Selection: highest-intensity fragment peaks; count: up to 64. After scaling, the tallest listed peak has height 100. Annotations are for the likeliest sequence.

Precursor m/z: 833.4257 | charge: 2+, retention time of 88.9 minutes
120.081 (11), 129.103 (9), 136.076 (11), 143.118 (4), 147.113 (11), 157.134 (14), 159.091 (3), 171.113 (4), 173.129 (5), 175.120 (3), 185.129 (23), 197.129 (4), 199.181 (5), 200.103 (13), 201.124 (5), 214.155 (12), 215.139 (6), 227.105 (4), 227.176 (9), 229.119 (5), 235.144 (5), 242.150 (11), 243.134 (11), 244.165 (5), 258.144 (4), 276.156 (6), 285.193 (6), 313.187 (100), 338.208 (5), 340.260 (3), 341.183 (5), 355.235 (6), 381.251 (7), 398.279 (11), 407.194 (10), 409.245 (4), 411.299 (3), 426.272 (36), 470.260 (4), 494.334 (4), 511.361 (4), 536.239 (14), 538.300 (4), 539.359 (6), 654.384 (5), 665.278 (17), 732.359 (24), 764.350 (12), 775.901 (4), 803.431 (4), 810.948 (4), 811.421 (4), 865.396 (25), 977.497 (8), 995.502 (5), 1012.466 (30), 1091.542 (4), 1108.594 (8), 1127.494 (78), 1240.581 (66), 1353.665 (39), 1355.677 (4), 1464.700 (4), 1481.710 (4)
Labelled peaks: y1 (147.113); y2 (276.156); y3 (407.194); y4 (536.239); y5 (665.278); y6 (764.350); y7 (865.396); y8 (1012.466); y9 (1127.494); y10 (1240.581); y11 (1353.665); y12 (1481.710); b2 (185.129); b3 (313.187); b4 (426.272); b5 (539.359); b6 (654.384); y1-H2O (129.103); y2-H2O (258.144); y12-NH3 (1464.700); y12-H2O^2 (732.359); b4-NH3 (409.245); a2 (157.134); a3 (285.193); a4 (398.279); a5 (511.361); int TV-CO (173.129); int LL-CO (199.181); int AQ (200.103); int TV (201.124); int QL-CO (214.155); int LL (227.176); int LD (229.119); int QL (242.150); int QLL (355.235); int QLLD (470.260); imm F (120.081)
Suggested sequence: LAQLLDFTVEEMEK
Estimated probability: 0.99
Modified residues: none
Precursor mass error: +2.2 ppm
Bonds covered: 12 of 13
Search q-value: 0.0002
Organism: Pristionchus pacificus

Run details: Organisms in this study: Caenorhabditis briggsae and Pristionchus pacificus. The sample: material: whole animals (gravid adults); genotype: wild type; treatment: IgG control (rabbit IgG); time: adult; extract: immunoprecipitation. Cleavage enzyme: trypsin. Spectra from Q Exactive Plus, fragmentation method HCD.